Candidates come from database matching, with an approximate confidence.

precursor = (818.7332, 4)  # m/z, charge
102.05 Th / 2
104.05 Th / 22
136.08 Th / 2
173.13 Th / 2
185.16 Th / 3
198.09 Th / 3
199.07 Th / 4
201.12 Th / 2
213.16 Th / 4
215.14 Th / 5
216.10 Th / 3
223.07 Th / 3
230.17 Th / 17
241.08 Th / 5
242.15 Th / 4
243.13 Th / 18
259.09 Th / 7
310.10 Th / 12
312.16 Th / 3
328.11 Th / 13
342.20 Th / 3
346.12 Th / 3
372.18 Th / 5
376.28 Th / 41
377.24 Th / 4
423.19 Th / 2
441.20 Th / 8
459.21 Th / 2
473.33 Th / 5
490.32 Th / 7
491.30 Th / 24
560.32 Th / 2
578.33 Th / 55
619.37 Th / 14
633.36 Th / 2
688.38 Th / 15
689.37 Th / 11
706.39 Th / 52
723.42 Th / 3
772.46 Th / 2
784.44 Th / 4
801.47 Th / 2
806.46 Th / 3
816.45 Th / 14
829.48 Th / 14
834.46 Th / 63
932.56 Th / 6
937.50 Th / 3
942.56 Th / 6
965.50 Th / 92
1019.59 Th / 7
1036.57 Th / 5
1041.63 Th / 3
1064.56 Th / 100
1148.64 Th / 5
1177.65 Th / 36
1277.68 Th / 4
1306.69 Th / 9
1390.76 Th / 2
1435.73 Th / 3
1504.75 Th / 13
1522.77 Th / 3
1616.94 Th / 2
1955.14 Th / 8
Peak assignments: 136.08 -> immonium Y, 230.17 -> tag ion, 376.28 -> y1, 377.24 -> b1, 473.33 -> y2, 490.32 -> b2, 633.36 -> y3, 772.46 -> b5, 829.48 -> b6, 942.56 -> b7, 1041.63 -> b8, 1616.94 -> y10, 1955.14 -> y13
Proposed sequence: [+229.1629]-FLPGQGLVLYPQIGDK[+229.1629]LDIIC[+57.0215]PK[+229.1629]
Confidence: 90%
PTMs: a TMT 6/10/11-plex tag on the N-terminus, a TMT 6/10/11-plex tag on K16, carbamidomethylation on C21 and a TMT 6/10/11-plex tag on K23
Formula: C145[13C]12H254N31[15N]3O38S
Monoisotopic mass: 3270.9023 Da
Matched intensity: 14%
Backbone bonds with an ion: 11 of 22
From protein: Ephrin-B2 (EFNB2, P52799)
Protein positions: 42-64
Observed mass: 3270.904 Da

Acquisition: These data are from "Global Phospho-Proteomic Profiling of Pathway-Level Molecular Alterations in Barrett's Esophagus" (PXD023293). The analysed material came from Homo sapiens. Sample details: material: esophageal biopsy; multiplexed: Barrett's esophagus, paired adjacent normal and non-Barrett's control biopsies. Proteins were cut into peptides with trypsin. Instrument = Q Exactive HF-X. Fragment m/z values are singly charged equivalents where a charge could be assigned, and as recorded otherwise.